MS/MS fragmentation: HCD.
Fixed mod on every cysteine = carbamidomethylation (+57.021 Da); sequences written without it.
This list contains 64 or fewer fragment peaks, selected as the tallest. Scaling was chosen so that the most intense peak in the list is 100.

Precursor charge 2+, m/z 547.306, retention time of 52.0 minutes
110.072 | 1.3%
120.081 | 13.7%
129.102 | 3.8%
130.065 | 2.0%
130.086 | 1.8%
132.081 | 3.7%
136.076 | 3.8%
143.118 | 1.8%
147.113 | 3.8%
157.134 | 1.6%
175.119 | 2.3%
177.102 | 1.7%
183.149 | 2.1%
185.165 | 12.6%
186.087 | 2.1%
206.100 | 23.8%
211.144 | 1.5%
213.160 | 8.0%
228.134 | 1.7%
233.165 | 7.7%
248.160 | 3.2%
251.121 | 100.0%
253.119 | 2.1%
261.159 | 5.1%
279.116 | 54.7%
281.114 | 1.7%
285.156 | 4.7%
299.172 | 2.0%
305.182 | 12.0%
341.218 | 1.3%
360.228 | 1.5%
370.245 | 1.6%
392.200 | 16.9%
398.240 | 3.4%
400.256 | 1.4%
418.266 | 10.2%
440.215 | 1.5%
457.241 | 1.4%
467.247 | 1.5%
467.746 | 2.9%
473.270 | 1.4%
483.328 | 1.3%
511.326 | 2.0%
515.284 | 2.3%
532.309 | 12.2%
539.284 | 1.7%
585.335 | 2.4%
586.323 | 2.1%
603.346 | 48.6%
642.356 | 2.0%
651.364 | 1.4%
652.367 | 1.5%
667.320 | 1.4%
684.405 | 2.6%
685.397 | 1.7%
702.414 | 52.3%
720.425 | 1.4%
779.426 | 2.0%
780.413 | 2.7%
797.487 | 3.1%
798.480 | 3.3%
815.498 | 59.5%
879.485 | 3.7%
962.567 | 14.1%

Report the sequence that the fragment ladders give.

The precursor at m/z 547.306, charge 2+, has a neutral mass of 1092.597 Da.

y series, reading in from the C-terminus, initial value water plus a proton (19.018):
y1 147.113: +128.095 = K
y2 248.160: +101.047 = T
y3 305.182: +57.022 = G
y4 418.266: +113.084 = L/I
y5 532.309: +114.043 = N
y6 603.346: +71.037 = A
y7 702.414: +99.068 = V
y8 815.498: +113.084 = L/I
y9 962.567: +147.069 = F
Gap from the last y ion to MH+: 131.04 = M

b-ion series, N-terminus onward, starting at 1.007 (a proton):
b2 279.116: +278.109 = tentatively D + Y, or F + M, order unknown
b3 392.200: +113.084 = L/I

Assigned peptide MFLVANLGTK, theoretical mass 1092.600 Da. The steps do not tell L from I, so the letters chosen there are not shown by the ladders.

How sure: 0.99
Fragment ions:
120.081,F immonium
129.102,y1-H2O
130.086,y1-NH3
147.113,y1
185.165,int LV-CO
186.087,int AN
213.160,int LV
228.134,int NL
233.165,int FL-CO
248.160,y2
251.121,a2
261.159,int FL
279.116,b2
285.156,int VAN
299.172,int ANL
305.182,y3
360.228,int FLV
392.200,b3
398.240,int LVAN
400.256,y4-H2O
418.266,y4
473.270,y9-NH3^2
515.284,y5-NH3
532.309,y5
585.335,y6-H2O
586.323,y6-NH3
603.346,y6
684.405,y7-H2O
702.414,y7
797.487,y8-H2O
815.498,y8
962.567,y9